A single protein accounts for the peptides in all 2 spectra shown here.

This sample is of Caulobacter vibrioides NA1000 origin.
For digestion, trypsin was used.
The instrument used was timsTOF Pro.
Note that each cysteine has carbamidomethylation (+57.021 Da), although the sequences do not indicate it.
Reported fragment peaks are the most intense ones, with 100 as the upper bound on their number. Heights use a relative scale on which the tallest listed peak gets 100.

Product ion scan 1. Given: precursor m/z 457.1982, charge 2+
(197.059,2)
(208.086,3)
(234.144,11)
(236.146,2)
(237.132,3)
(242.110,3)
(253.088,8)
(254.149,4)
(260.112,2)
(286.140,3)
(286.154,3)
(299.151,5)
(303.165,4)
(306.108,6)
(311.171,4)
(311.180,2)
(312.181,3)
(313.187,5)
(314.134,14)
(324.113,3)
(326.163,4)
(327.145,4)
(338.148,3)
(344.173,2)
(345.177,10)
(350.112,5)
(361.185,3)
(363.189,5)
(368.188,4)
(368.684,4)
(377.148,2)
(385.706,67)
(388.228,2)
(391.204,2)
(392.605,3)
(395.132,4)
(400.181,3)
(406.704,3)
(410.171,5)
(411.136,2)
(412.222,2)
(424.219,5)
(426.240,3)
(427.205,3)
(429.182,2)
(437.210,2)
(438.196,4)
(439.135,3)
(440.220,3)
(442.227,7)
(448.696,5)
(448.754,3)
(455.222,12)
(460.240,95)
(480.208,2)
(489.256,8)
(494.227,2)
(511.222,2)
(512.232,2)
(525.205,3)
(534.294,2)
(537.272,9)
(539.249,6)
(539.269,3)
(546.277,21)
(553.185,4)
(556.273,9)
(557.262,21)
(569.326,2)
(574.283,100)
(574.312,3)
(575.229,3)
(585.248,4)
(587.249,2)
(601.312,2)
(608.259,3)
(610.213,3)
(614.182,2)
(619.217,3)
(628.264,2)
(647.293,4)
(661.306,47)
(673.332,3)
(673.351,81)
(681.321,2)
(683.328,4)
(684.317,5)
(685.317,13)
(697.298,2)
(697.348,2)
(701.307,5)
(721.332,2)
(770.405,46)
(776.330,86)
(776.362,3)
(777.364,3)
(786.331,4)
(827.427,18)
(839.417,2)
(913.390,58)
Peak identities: 489.256 [y4], 546.277 [y5], 661.306 [y6], 776.330 [y7], 344.173 [y2-NH3], 350.112 [b3-H2O], 913.390 [prec]
Top hit: HDDGGAWR
ID confidence: very high
Another precursor seems to contribute: SGPVNPESK, 2+, precursor 457.73. Ions: 234.144 [y2], 363.189 [y3], 455.222 [b5], 460.240 [y4], 574.283 [y5], 673.351 [y6], 681.321 [b7], 770.405 [y7], 827.427 [y8]

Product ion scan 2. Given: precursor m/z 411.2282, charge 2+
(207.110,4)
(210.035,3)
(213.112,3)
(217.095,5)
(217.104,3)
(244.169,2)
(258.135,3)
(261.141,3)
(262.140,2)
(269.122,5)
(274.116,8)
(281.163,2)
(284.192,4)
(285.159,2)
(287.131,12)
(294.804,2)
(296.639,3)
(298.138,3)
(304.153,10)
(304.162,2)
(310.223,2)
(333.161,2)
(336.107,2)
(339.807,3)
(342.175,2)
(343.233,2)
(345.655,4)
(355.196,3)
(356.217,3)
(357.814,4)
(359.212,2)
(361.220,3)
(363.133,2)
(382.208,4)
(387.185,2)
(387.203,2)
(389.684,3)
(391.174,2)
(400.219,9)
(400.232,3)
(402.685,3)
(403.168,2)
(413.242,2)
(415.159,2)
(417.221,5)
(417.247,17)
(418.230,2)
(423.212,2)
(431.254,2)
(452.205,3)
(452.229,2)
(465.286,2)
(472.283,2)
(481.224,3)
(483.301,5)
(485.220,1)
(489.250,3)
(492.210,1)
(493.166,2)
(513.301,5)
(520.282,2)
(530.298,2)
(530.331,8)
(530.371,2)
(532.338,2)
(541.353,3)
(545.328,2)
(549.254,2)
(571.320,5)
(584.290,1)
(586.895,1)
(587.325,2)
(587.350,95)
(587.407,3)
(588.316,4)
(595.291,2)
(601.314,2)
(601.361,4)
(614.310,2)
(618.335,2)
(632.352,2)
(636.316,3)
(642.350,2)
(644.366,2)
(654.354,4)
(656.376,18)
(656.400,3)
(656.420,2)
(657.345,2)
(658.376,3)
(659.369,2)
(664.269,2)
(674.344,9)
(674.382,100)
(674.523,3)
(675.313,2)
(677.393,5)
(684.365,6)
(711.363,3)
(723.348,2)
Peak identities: 304.162 [y2], 417.247 [y3], 530.331 [y4], 587.350 [y5], 674.382 [y6], 287.131 [y2-NH3], 400.219 [y3-NH3], 513.301 [y4-NH3], 656.376 [y6-H2O], 217.095 [b2-H2O], 274.116 [b3-H2O], 387.203 [b4-H2O], 207.110 [a2], 356.217 [int IIE], 413.242 [int GIIE]
Top hit: FSGIIER
ID confidence: very high

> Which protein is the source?
Riboflavin synthase (CCNA_00930, A0A0H3C6P4).

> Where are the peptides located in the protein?
FSGIIER (2-8), HDDGGAWR (112-119).

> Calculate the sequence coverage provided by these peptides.
Sequence coverage is 7% (15 of 205 residues).